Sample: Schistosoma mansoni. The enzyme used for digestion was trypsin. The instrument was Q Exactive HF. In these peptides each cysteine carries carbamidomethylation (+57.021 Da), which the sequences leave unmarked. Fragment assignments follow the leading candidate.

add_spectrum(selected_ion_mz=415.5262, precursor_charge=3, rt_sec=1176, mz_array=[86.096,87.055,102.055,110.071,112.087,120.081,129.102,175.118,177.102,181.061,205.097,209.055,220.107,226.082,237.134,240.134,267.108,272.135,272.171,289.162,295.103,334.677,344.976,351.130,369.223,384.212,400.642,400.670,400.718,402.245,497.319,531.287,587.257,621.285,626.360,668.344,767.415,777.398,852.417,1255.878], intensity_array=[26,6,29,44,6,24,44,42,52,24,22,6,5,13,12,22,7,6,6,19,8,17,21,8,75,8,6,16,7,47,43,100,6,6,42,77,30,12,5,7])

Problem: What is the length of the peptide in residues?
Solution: 10 residues in total.

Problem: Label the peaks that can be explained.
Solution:
ion	m/z
y1	175.118
y2	289.162
y3	402.245
y4	531.287
y5	668.344
y5^2	334.677
y6	767.415
y6^2	384.212
y2-17	272.135
b2-18	226.082
a1	102.055
int VH	237.134
int HE	267.108
immonium L/I	86.096
immonium N	87.055
immonium H	110.071
immonium R-17	112.087

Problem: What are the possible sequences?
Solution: {"ENSM(+15.99)VHELNR": "99%"}

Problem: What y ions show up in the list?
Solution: y1, y2, y3, y4, y5 and y6.

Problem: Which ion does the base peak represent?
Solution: m/z 531.287, ion y4, the last 4 residues (ELNR), charge 1+.

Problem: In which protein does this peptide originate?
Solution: Putative preprotein translocase secy subunit (Sec61) (G4VHS1), residues 404 to 413.

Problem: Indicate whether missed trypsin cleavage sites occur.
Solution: Count: 0.